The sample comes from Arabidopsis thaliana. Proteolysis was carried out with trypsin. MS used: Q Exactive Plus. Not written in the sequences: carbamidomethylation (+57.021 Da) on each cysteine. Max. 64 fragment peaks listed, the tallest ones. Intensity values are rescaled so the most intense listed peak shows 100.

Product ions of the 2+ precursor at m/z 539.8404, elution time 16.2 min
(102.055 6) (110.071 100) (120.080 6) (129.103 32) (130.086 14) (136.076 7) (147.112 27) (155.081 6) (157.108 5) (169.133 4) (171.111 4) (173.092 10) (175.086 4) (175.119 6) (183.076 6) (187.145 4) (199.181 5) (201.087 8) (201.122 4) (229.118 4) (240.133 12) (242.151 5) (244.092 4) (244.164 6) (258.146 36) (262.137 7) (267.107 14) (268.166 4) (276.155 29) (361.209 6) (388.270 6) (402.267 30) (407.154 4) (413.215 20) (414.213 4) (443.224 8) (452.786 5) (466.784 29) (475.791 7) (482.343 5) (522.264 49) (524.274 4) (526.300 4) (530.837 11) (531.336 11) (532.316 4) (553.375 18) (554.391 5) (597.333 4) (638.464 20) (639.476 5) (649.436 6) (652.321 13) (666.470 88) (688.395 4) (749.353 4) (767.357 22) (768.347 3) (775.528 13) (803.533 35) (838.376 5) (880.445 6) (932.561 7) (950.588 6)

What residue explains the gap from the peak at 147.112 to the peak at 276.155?
Peak-to-peak difference 129.043; matches glutamate (E), residue mass 129.043.

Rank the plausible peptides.
- RVLIALHEK | confident

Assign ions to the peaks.
147.11 (y1) | 276.16 (y2) | 413.22 (y3) | 526.30 (y4) | 597.33 (y5) | 482.34 (b4) | 553.38 (b5) | 666.47 (b6) | 803.53 (b7) | 402.27 (b7^2) | 932.56 (b8) | 466.78 (b8^2) | 129.10 (y1-H2O) | 130.09 (y1-NH3) | 258.15 (y2-H2O) | 452.79 (y8-H2O^2) | 649.44 (b6-NH3) | 638.46 (a6) | 775.53 (a7) | 530.84 (p-H2O^2) | 531.34 (p-NH3^2) | 267.11 (internal HE) | 102.06 (immonium E) | 110.07 (immonium H)

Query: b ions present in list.
b4, b5, b6, b7 and b8.